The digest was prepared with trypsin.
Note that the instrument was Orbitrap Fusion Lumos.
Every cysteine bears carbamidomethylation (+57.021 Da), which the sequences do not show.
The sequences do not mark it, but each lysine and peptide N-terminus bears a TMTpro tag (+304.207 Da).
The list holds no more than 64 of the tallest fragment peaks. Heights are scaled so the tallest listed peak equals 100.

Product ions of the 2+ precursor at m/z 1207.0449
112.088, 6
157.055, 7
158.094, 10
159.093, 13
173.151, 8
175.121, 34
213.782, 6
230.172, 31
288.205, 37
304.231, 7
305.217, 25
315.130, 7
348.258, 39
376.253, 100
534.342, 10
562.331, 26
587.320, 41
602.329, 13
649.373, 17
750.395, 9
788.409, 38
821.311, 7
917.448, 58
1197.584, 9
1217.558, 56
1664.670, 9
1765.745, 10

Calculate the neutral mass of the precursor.
From (m/z − 1.00728) × 2 we get 2412.075 Da.

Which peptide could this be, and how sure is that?
AWSTGNCDAGGDEWGQEIR - near certain

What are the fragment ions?
m/z 112.088: imm(R-NH3)
m/z 158.094: y1-NH3
m/z 159.093: imm(W)
m/z 175.121: y1
m/z 288.205: y2
m/z 305.217: intact tag
m/z 315.130: internal GQE
m/z 348.258: a1
m/z 376.253: b1
m/z 534.342: a2
m/z 562.331: b2
m/z 602.329: y5
m/z 649.373: b3
m/z 788.409: y6
m/z 917.448: y7
m/z 1217.558: y11